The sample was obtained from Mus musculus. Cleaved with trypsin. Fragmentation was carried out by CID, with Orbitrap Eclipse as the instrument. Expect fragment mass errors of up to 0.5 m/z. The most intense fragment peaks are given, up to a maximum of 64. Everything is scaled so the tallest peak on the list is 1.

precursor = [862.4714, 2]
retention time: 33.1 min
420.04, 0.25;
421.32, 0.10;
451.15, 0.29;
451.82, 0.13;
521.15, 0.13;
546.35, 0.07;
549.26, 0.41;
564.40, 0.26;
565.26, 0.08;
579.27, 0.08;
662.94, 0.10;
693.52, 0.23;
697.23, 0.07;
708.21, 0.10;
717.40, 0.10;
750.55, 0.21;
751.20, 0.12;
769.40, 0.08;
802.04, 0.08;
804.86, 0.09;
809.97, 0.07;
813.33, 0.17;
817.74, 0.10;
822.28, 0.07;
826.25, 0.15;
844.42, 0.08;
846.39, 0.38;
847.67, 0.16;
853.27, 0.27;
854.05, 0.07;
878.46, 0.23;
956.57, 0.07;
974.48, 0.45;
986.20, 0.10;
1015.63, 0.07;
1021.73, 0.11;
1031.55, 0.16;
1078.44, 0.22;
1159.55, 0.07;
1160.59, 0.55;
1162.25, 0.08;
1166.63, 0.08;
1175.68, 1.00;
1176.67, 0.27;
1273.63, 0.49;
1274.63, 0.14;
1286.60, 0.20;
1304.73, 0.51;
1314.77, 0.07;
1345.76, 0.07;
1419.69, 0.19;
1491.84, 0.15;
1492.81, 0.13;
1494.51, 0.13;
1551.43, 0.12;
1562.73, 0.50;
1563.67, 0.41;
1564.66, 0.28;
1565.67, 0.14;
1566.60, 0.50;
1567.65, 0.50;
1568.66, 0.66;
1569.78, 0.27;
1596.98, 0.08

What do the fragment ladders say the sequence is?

The precursor's neutral mass is 1722.928 Da, given m/z 862.4714 and charge 2+.

y series, read from the C-terminus, starting from water plus a proton (19.018):
y2 564.40: +545.38 = a gap that fits K(+304.21) + L/I (order open)
y3 693.52: +129.12 = E
y4 750.55: +57.03 = G
y5 878.46: +127.91 = Q
y 1175.68: +297.22 = a gap that fits C(+57.02) + H (order open)
y 1304.73: +129.05 = E
MH+ minus the last y ion: 419.21 = D with the terminal +304.21

Start at 1.007 (a proton) and follow the b series from the N-terminus:
b2 549.26: +548.25 = a gap that fits D + E, or F + P, or L/I + M, or M(+15.99) + P, after taking off the terminal +304.21 (order open)
b4 717.40: +168.14 = a gap that fits A + P (order open)
b5 846.39: +128.99 = E
b6 974.48: +128.09 = Q
b7 1031.55: +57.07 = G
b8 1160.59: +129.04 = E
b9 1273.63: +113.04 = L/I
How far from the last b ion to MH+ minus water? 432.29 = K(+304.21)

Together the steps give (tmtpro)-DE[168.14]EQGELK(tmtpro), with each open stretch written as its mass. Any L could be I.

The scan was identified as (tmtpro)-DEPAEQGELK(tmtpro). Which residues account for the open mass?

The gap of 168.14 is PA, calculated 168.090.
The peptide's calculated mass is 1722.929 Da.

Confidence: 99%
Assignments: y2 564.40, y3 693.52, y4 750.55, y5 878.46, y8 1175.68, y9 1304.73, b2 549.26, b4 717.40, b5 846.39, b6 974.48, b7 1031.55, b8 1160.59, b9 1273.63, y2-H2O 546.35, y8-H2O^2 579.27, b6-H2O 956.57, a2 521.15, prec-H2O^2 853.27, y2+i 565.26, y8+i 1176.67, b9+i 1274.63